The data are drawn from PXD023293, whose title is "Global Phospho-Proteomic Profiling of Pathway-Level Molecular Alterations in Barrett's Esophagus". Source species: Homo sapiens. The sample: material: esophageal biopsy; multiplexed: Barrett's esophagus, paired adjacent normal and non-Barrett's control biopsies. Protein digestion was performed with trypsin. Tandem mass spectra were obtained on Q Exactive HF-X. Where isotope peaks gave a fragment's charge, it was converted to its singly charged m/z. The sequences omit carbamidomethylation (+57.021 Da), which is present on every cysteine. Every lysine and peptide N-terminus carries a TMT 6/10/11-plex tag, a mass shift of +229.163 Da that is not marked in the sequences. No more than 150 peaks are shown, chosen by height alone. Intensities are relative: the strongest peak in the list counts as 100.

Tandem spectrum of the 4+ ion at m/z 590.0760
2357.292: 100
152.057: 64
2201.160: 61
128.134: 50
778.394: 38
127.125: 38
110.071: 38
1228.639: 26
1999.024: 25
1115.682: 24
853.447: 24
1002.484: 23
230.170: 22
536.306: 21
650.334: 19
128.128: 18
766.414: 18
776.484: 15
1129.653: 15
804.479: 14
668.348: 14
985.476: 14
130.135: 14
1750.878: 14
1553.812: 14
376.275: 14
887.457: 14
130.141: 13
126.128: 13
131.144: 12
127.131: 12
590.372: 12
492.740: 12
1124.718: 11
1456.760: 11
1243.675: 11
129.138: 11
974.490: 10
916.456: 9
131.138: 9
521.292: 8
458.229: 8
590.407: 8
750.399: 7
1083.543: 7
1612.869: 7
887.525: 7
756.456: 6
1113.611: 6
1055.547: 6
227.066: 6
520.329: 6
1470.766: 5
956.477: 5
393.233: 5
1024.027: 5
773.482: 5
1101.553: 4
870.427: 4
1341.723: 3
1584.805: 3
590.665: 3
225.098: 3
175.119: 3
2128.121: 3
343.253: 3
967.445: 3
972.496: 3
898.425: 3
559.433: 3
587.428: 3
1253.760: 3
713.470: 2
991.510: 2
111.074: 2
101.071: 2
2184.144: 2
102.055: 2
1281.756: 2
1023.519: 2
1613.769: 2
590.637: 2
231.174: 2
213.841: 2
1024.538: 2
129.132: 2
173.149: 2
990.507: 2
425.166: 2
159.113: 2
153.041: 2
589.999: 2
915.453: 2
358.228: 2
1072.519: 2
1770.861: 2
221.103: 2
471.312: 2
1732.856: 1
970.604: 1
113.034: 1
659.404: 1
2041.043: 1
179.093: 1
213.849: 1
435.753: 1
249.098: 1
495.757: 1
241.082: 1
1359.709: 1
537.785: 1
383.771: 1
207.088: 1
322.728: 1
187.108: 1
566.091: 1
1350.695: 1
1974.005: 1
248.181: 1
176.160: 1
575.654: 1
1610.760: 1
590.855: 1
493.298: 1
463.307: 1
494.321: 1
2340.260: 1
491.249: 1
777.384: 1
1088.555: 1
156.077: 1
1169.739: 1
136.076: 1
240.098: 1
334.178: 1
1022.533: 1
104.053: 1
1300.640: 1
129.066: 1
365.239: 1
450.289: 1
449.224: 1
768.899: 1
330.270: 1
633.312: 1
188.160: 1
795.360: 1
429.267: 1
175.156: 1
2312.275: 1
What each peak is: imm. E = 102.06, tag reporter = 126.13, tag reporter = 127.13, tag reporter = 127.13, tag reporter = 128.13, tag reporter = 128.13, tag reporter = 129.13, tag reporter = 129.14, tag reporter = 130.14, tag reporter = 130.14, tag reporter = 131.14, tag reporter = 131.14, cleaved tag = 230.17, cleaved tag isotope = 231.17, b2++ = 322.73, y1+ = 376.28, y6-NH3++ = 435.75, y2+ = 463.31, y3+ = 520.33, a1+ = 559.43, b1+ = 587.43, y4-NH3+ = 659.40, y5-NH3+ = 756.46, y12-NH3++ = 768.90, y5+ = 773.48, a3+ = 776.48, b3+ = 804.48, y6+ = 887.53, b14++ = 991.51, b6+ = 1113.61, y8+ = 1129.65, b7+ = 1228.64, b8+ = 1341.72, y10+ = 1359.71, y11+ = 1456.76, b9+ = 1470.77, y12+ = 1553.81, b10+ = 1584.81, y14+ = 1770.86, precursor+ = 2357.29
Rank 1: KGCPPDDIENPRGSK, probability 0.99
PTMs: only the fixed ones
Molecular formula: C92[13C]12H172N25[15N]3O31S
Calculated mass: 2356.2778 Da
Share of listed intensity explained: 42%
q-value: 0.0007
Source protein: Integrin beta-1 (ITGB1, P05556)